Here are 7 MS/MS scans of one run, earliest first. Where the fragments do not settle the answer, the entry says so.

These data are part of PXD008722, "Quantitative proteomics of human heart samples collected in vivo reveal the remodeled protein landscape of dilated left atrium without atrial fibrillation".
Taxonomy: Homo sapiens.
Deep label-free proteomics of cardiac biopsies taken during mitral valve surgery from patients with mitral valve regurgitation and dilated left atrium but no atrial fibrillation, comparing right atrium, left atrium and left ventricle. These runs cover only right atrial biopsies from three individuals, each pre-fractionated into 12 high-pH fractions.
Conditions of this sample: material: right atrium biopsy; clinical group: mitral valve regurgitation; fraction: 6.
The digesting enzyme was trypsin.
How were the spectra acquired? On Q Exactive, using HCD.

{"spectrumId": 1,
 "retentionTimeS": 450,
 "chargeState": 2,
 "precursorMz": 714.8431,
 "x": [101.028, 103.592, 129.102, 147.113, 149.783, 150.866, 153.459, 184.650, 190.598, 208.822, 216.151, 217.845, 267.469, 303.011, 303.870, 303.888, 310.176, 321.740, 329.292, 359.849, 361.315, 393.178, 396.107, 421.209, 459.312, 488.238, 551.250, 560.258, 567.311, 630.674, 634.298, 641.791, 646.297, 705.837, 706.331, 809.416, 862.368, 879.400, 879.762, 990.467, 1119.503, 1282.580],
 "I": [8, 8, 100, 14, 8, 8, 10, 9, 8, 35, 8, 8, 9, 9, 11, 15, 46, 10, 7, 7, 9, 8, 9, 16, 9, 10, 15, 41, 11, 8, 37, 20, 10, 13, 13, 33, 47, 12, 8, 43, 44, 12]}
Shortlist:
1) RASEMASEKEYK (confidence 0.90)
Monoisotopic mass: 1427.6715 Da; Share of listed intensity explained: 58%; Species: Homo sapiens; Neutral mass: 1427.672 Da; Residues the ladder does not order: R1-A6, S7-E8
Ion assignments: 129.102 [y1-H2O], 147.113 [y1], 310.176 [y2], 421.209 [y3-H2O], 551.250 [b10-H2O 2+], 560.258 [b10 2+], 567.311 [y4], 641.791 [b11 2+], 646.297 [b6], 705.837 [precursor-H2O 2+], 706.331 [precursor-NH3 2+], 862.368 [b8], 990.467 [b9], 1119.503 [b10], 1282.580 [b11]

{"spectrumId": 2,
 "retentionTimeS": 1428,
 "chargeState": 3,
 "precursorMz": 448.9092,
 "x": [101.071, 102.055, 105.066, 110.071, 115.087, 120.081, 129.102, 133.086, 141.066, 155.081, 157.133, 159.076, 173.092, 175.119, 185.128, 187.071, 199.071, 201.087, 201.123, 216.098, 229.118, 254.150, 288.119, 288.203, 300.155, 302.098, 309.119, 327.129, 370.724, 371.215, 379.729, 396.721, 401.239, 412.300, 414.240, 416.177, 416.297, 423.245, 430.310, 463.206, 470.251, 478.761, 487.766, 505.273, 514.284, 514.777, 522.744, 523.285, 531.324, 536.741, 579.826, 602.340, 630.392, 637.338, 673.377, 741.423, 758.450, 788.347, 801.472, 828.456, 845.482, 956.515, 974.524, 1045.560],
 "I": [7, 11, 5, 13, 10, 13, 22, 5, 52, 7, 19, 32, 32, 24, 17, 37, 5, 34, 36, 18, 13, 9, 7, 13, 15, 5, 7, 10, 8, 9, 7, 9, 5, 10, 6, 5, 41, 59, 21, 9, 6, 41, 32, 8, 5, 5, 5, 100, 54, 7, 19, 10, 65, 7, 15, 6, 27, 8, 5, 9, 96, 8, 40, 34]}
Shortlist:
1) AEVAEALTKAEGR (confidence 0.85)
Monoisotopic mass: 1343.7045 Da; Share of listed intensity explained: 55%; Species: Homo sapiens; Neutral mass: 1343.706 Da; Residues the ladder does not order: A6-G12
Ion assignments: 102.055 [imm(E)], 157.133 [AL-CO internal], 159.076 [EG-CO internal], 173.092 [a2], 175.119 [y1], 185.128 [AL internal], 187.071 [EG internal], 201.087 [b2], 201.123 [EV-CO internal], 229.118 [EV internal], 300.155 [b3], 414.240 [y8-H2O 2+], 423.245 [y8 2+], 478.761 [y9-H2O 2+], 487.766 [y9 2+], 514.284 [y10-H2O 2+], 523.285 [y10 2+], 637.338 [y12 2+], 828.456 [y8-NH3], 845.482 [y8], 956.515 [y9-H2O], 974.524 [y9], 1045.560 [y10]

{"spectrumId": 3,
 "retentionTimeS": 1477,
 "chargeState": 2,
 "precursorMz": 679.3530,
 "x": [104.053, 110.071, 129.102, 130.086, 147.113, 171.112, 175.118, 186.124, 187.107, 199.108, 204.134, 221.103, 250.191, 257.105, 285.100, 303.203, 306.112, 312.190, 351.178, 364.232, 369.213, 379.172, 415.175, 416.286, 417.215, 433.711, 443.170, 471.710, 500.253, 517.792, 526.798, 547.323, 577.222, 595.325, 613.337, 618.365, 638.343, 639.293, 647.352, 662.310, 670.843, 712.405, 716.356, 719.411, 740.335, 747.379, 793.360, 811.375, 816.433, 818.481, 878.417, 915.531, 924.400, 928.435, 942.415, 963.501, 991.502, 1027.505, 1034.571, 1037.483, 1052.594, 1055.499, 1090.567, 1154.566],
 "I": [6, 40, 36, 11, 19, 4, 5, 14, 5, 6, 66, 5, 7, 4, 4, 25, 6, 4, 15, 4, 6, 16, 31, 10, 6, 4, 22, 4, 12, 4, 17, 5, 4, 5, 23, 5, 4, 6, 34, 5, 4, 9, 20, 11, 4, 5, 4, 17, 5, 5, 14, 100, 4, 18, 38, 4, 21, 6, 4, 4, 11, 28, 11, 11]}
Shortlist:
1) ASM[Oxidation]HPVTAMLVGK (confidence 0.99)
Monoisotopic mass: 1356.6894 Da; Share of listed intensity explained: 85%; Species: Homo sapiens; Neutral mass: 1356.691 Da; Residues the ladder does not order: A1-M3
Ion assignments: 104.053 [imm(M)], 110.071 [imm(H)], 129.102 [y1-H2O], 130.086 [y1-NH3], 147.113 [y1], 186.124 [y2-H2O], 187.107 [y2-NH3], 204.134 [y2], 257.105 [M[Oxidation]H-CO internal], 285.100 [M[Oxidation]H internal], 303.203 [y3], 306.112 [b3], 369.213 [PVTA internal], 379.172 [b4-CH4SO], 415.175 [a4], 416.286 [y4], 417.215 [TAML internal], 443.170 [b4], 471.710 [b9 2+], 500.253 [PVTAM internal], 517.792 [y10-H2O 2+], 526.798 [y10 2+], 547.323 [y5], 613.337 [PVTAML internal], 618.365 [y6], 639.293 [b6], 647.352 [precursor-CH4SO 2+], 670.843 [precursor-NH3 2+], 719.411 [y7], 740.335 [b7], 747.379 [b8-CH4SO], 793.360 [b8-H2O], 811.375 [b8], 818.481 [y8], 878.417 [b9-CH4SO], 915.531 [y9], 924.400 [b9-H2O], 942.415 [b9], 991.502 [b10-CH4SO], 1027.505 [a10], 1034.571 [y10-H2O], 1037.483 [b10-H2O], 1052.594 [y10], 1055.499 [b10], 1090.567 [b11-CH4SO], 1154.566 [b11]

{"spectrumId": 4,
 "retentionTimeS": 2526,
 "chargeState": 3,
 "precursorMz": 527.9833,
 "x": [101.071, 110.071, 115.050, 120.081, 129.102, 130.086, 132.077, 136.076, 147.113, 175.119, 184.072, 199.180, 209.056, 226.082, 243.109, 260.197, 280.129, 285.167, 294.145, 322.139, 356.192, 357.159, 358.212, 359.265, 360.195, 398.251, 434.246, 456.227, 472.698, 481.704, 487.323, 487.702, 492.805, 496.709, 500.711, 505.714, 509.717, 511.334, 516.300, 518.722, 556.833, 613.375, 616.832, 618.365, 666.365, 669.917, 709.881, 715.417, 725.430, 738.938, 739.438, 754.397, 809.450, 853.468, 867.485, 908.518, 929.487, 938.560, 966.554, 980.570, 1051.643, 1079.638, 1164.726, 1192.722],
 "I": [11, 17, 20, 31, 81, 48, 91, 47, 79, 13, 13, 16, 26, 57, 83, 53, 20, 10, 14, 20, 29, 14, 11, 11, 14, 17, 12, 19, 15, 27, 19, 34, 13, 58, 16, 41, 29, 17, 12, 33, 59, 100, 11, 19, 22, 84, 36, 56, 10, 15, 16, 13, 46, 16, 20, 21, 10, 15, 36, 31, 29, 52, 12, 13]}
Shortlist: unassigned
Neutral mass: 1580.928 Da

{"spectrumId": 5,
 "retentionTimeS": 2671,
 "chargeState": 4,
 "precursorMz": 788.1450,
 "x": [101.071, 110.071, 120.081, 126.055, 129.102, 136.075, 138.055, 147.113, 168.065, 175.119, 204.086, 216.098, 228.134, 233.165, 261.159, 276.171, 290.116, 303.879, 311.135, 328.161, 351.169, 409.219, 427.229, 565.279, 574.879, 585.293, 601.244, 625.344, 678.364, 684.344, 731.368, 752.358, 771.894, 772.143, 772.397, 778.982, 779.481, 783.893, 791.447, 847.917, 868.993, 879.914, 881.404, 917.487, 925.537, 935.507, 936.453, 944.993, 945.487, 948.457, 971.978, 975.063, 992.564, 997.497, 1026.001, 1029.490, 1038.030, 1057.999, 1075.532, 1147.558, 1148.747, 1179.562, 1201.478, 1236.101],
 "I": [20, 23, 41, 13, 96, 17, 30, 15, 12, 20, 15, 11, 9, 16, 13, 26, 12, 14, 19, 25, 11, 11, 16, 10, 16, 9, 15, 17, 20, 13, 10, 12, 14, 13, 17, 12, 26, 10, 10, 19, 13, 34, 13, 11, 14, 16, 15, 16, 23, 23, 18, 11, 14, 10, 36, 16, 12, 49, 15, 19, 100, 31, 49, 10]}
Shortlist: no reliable match
Neutral mass: 3148.551 Da

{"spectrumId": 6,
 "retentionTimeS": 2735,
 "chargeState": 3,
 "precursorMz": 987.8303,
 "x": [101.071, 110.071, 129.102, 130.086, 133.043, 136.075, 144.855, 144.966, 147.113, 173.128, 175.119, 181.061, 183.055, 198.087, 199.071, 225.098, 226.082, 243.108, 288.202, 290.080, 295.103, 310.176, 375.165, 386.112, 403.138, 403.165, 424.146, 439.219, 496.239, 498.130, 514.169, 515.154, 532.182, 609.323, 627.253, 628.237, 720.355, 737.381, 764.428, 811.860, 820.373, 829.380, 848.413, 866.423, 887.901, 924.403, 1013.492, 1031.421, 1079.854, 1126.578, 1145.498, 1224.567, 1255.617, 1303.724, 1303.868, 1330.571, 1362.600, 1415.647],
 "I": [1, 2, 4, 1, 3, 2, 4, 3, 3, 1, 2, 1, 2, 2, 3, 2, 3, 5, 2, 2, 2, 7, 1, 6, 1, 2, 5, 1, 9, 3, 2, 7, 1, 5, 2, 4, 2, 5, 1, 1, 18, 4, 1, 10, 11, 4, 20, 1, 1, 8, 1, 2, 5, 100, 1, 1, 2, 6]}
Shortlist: no confident match
Neutral mass: 2960.469 Da

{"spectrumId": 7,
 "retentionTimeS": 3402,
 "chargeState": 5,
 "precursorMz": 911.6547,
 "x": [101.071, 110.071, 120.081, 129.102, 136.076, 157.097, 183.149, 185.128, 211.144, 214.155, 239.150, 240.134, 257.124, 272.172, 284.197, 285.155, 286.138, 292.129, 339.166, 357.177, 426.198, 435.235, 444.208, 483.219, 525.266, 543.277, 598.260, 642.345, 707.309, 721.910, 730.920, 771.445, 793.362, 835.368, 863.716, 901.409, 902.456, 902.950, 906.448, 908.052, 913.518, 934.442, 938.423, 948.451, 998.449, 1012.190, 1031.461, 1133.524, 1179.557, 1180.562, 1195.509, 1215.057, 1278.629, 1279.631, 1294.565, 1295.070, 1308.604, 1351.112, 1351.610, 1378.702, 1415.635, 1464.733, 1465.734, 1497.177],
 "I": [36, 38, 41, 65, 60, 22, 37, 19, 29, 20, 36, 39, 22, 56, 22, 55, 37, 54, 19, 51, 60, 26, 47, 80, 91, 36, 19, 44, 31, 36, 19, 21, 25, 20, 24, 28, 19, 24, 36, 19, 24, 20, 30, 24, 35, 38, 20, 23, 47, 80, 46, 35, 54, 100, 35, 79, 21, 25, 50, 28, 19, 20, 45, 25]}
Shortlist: unknown
Neutral mass: 4553.237 Da